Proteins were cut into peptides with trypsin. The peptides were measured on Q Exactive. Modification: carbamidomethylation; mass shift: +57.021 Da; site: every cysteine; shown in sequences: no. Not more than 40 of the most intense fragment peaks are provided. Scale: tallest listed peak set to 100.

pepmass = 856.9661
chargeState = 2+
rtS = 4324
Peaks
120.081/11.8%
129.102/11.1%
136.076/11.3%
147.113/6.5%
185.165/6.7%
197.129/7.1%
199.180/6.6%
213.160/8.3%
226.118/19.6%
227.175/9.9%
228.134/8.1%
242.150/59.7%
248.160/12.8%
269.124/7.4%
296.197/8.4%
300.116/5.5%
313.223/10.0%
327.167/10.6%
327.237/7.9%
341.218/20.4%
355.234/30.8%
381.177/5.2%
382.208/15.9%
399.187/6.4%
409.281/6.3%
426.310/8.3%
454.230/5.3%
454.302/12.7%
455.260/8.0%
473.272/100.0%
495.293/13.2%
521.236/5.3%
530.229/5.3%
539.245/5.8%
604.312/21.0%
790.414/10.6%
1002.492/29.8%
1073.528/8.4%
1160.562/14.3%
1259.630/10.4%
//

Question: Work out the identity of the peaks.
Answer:
- 473.27: y4
- 242.15: b3
- 355.23: b4
- 1002.49: y9
- 604.31: y5
- 226.12: int(PQ)
- 1160.56: y11
- 248.16: y2
- 454.30: b5
- 129.10: y1-H2O
- 327.17: int(PQT)
- 790.41: y7
- 1259.63: y12
- 227.18: int(IL)
- 1073.53: y10
- 213.16: int(LV)
- 426.31: a5
- 455.26: y4-H2O
- 327.24: a4
- 185.17: int(LV-CO)
- 199.18: int(IL-CO)
- 147.11: y1
- 399.19: int(PDSV)
- 530.23: int(PDSVM)

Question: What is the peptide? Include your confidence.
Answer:
1) GAILVVSAPDSVMPQTK - 99%

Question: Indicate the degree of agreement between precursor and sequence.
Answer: Taking 856.9662 as the calculated m/z, the error equals -0.1 ppm.

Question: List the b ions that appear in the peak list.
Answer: b3, b4 and b5.

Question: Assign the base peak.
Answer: For m/z 473.272, the assignment is y4: the last 4 residues (PQTK), charge 1+.